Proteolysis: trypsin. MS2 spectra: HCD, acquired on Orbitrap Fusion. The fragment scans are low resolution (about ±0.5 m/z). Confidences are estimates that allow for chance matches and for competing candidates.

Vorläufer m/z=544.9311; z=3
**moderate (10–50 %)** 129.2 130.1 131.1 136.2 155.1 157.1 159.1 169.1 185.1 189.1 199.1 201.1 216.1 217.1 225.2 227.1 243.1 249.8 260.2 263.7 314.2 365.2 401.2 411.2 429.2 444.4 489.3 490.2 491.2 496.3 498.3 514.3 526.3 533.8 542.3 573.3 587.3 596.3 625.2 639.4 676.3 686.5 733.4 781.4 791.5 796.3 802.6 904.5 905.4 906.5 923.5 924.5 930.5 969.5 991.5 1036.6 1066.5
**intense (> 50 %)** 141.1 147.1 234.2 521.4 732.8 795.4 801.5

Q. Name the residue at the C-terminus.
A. K, lysine.

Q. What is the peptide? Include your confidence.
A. APGFSHLQGLEMMSK
How sure: 99%

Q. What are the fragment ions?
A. 141.1 a2, 147.1 y1, 169.1 b2, 216.1 y2-H2O, 217.1 y2-NH3, 234.2 y2, 365.2 y3, 489.3 y13³⁺, 496.3 y4, 521.4 y14³⁺, 587.3 y10²⁺, 625.2 y5, 732.8 y13²⁺, 781.4 y14²⁺, 795.4 y7, 796.3 y7 13C, 923.5 y8, 924.5 y8 13C, 1036.6 y9

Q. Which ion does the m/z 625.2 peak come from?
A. At m/z 625.2 the ion is y5, which denotes the last 5 residues (EMMSK), charge 1+.

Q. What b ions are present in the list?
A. b2.

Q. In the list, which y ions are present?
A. y1, y2, y3, y4, y5, y7, y8, y9, y10, y13 and y14.

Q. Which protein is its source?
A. NADH-quinone oxidoreductase subunit D domain-containing protein (AB1Y20_019179, A0AB34JTI2), residues 414 to 428.